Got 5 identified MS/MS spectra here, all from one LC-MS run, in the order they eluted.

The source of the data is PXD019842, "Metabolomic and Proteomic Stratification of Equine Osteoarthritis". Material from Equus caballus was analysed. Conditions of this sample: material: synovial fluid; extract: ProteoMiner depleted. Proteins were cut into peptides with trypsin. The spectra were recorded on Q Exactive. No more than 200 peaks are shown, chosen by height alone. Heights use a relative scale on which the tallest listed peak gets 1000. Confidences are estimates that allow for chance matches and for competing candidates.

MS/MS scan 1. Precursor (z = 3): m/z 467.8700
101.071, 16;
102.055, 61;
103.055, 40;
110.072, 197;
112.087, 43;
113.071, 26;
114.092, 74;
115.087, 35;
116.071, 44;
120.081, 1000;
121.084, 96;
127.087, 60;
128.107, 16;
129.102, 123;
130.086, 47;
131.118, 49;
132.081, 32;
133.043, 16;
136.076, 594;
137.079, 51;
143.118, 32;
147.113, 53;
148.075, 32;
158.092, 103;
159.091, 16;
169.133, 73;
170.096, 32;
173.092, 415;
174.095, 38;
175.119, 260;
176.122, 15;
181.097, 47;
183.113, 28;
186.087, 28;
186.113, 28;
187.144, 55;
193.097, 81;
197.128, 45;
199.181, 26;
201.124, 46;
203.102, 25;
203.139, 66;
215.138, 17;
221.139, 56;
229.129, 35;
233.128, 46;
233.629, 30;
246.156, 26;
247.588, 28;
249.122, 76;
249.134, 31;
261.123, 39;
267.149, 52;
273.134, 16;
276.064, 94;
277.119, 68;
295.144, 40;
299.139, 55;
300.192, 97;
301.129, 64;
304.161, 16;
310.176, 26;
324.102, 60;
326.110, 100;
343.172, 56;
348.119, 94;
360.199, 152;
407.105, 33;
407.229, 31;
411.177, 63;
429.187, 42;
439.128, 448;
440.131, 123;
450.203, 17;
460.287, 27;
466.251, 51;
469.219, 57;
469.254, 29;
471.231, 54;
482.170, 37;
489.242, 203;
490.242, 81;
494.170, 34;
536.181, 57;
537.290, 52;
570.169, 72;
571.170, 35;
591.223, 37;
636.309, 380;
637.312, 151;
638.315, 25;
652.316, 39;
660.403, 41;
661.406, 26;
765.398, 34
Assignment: YC[+57.0215]DMPVFENAR, 99%
Precursor error: +2.0 ppm; Matched intensity: 58%; Bond coverage: 8 of 10; Organism: Equus caballus; Stretches of unproven order: Y1-C2, P5-V6
Fragment annotation: 175.119 = y(1); 246.156 = y(2); 360.199 = y(3); 489.242 = y(4); 636.309 = y(5); 324.102 = b(2); 439.128 = b(3); 570.169 = b(4); 158.092 = y(1)-NH3; 229.129 = y(2)-NH3; 343.172 = y(3)-NH3; 471.231 = y(4)-H2O; 169.133 = internal PV-CO; 186.087 = internal NA; 197.128 = internal PV; 249.122 = internal FE-CO; 276.064 = internal C[+57.0215]D; 277.119 = internal FE; 407.105 = internal C[+57.0215]DM; 102.055 = immonium E; 112.087 = immonium R-NH3; 120.081 = immonium F; 133.043 = immonium C(cam); 136.076 = immonium Y; 121.084 = immonium F M+1; 137.079 = immonium Y M+1; 176.122 = y(1) M+1; 440.131 = b(3) M+1; 490.242 = y(4) M+1; 571.170 = b(4) M+1; 637.312 = y(5) M+1; 638.315 = y(5) M+2

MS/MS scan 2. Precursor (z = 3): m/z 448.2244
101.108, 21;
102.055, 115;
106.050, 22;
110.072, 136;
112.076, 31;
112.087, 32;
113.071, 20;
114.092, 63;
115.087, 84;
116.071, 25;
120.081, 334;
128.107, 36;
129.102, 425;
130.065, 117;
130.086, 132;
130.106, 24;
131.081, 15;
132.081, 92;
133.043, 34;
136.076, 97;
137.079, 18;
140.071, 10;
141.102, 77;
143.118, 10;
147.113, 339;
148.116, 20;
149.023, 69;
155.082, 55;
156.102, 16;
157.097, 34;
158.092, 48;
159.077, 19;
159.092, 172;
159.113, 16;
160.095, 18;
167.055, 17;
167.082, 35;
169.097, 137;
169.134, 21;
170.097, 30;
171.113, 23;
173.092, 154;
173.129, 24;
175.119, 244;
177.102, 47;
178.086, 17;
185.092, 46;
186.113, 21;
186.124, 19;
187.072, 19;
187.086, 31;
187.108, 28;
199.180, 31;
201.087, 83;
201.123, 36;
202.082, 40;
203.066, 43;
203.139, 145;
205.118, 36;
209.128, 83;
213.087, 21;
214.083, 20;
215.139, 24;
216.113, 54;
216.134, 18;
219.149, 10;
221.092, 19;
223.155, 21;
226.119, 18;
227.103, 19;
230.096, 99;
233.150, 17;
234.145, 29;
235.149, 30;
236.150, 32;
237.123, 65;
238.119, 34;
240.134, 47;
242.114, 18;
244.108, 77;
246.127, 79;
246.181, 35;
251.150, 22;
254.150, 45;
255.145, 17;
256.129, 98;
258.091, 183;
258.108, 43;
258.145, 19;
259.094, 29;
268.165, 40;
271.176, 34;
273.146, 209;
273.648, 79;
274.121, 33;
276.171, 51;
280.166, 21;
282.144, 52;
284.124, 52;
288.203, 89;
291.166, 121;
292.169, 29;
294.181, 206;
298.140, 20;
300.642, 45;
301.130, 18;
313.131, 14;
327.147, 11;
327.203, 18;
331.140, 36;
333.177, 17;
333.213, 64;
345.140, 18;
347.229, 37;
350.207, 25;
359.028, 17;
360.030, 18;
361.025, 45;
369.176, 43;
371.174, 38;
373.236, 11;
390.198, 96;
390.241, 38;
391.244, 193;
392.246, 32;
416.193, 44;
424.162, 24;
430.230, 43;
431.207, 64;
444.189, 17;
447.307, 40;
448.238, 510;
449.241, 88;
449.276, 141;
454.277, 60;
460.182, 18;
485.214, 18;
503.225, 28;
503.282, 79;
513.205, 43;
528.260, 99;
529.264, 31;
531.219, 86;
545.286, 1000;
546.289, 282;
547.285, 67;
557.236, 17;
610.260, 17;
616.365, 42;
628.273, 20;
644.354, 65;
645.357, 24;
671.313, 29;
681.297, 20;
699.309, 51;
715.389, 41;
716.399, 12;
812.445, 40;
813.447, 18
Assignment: AEGWSPAVPC[+57.0215]LR, 99%
Precursor error: +1.1 ppm; Matched intensity: 35%; Bond coverage: 9 of 11; Organism: Equus caballus; Stretches of unproven order: A1-E2, P9-C10
Fragment annotation: 175.119 = y(1); 288.203 = y(2); 545.286 = y(4); 273.146 = y(4)++; 644.354 = y(5); 715.389 = y(6); 812.445 = y(7); 201.087 = b(2); 258.108 = b(3); 444.189 = b(4); 531.219 = b(5); 628.273 = b(6); 699.309 = b(7); 158.092 = y(1)-NH3; 271.176 = y(2)-NH3; 431.207 = y(3)-NH3; 528.260 = y(4)-NH3; 513.205 = b(5)-H2O; 610.260 = b(6)-H2O; 681.297 = b(7)-H2O; 173.092 = a(2); 416.193 = a(4); 503.225 = a(5); 671.313 = a(7); 238.119 = internal SPA-H2O; 256.129 = internal SPA; 268.165 = internal PAV; 313.131 = internal GWS-H2O; 331.140 = internal GWS; 371.174 = internal WSP; 460.182 = internal EGWS; 102.055 = immonium E; 112.087 = immonium R-NH3; 133.043 = immonium C(cam); 159.092 = immonium W; 160.095 = immonium W M+1; 273.648 = y(4)++ M+1; 529.264 = y(4)-NH3 M+1; 546.289 = y(4) M+1; 645.357 = y(5) M+1; 716.399 = y(6) M+1; 813.447 = y(7) M+1

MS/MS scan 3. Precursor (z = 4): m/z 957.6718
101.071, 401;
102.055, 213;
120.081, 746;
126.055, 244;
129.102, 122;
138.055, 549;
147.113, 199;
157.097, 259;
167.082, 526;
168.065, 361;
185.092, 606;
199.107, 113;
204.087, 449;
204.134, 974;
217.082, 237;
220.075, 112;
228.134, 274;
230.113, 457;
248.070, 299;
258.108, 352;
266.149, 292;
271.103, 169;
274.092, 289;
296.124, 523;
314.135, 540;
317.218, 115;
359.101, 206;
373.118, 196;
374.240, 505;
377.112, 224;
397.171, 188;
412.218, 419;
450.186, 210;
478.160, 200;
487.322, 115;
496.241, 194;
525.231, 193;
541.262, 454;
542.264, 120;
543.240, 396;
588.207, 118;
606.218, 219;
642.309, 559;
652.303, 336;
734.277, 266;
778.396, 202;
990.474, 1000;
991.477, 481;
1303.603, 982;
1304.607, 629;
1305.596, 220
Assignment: C[+57.0215]SETQQSFSNSSPTDTQVPSVQEPSEPDC[+57.0215]MLGIGK, 90%
Precursor error: -0.7 ppm; Matched intensity: 81%; Bond coverage: 13 of 34; Organism: Equus caballus; Stretches of unproven order: C1-S2, S7-E23, P24-E26, P27-D28, C29-M30
Fragment annotation: 147.113 = y(1); 204.134 = y(2); 317.218 = y(3); 374.240 = y(4); 487.322 = y(5); 778.396 = y(7); 990.474 = y(9); 1303.603 = y(12); 652.303 = y(12)++; 248.070 = b(2); 377.112 = b(3); 478.160 = b(4); 606.218 = b(5); 734.277 = b(6); 129.102 = y(1)-H2O; 359.101 = b(3)-H2O; 588.207 = b(5)-H2O; 220.075 = a(2); 157.097 = internal SP-CO; 167.082 = internal SP-H2O; 185.092 = internal SP; 199.107 = internal PT; 217.082 = internal SE; 228.134 = internal QV; 230.113 = internal TQ; 258.108 = internal QE; 296.124 = internal PTD-H2O; 314.135 = internal PTD; 373.118 = internal PDC[+57.0215]; 412.218 = internal QVPS; 541.262 = internal PSVQE; 543.240 = internal PTDTQ; 642.309 = internal PTDTQV; 101.071 = immonium Q; 102.055 = immonium E; 120.081 = immonium F; 542.264 = internal PSVQE M+1; 991.477 = y(9) M+1; 1304.607 = y(12) M+1

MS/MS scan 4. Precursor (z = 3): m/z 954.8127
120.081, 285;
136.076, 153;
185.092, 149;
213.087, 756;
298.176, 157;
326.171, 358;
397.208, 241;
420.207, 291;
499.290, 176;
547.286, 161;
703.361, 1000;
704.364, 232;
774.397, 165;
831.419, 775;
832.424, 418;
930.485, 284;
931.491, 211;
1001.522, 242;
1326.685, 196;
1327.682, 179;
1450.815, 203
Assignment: FGSALAVLDFNQDGTPDLAVGAPSVGSEK, 90%
Precursor error: +2.8 ppm; Matched intensity: 90%; Bond coverage: 8 of 28; Organism: Equus caballus; Stretches of unproven order: F1-A6, V7-T15, P16-L18, P23-V25, G26-K29
Fragment annotation: 420.207 = y(4); 703.361 = y(7); 774.397 = y(8); 831.419 = y(9); 930.485 = y(10); 1001.522 = y(11); 1326.685 = y(14); 547.286 = b(6); 185.092 = internal PS; 213.087 = internal PD; 326.171 = internal PDL; 397.208 = internal PDLA; 120.081 = immonium F; 704.364 = y(7) M+1; 832.424 = y(9) M+1; 931.491 = y(10) M+1; 1327.682 = y(14) M+1

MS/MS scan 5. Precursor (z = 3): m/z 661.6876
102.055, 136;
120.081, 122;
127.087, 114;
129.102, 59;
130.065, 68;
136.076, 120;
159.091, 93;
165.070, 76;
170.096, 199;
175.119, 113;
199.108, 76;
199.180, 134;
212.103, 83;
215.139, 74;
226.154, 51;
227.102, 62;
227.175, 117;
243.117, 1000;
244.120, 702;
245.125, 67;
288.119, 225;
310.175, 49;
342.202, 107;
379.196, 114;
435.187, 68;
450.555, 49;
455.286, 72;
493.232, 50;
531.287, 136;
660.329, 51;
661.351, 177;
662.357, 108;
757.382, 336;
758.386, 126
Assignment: LLDLITWELEPEGALDR, 90%
Precursor error: +2.5 ppm; Matched intensity: 29%; Bond coverage: 6 of 16; Organism: Equus caballus; Stretches of unproven order: I5-E10, P11-E12, G13-D16
Fragment annotation: 175.119 = y(1); 531.287 = y(5); 757.382 = y(7); 379.196 = y(7)++; 227.175 = b(2); 342.202 = b(3); 455.286 = b(4); 199.180 = a(2); 102.055 = immonium E; 159.091 = immonium W; 758.386 = y(7) M+1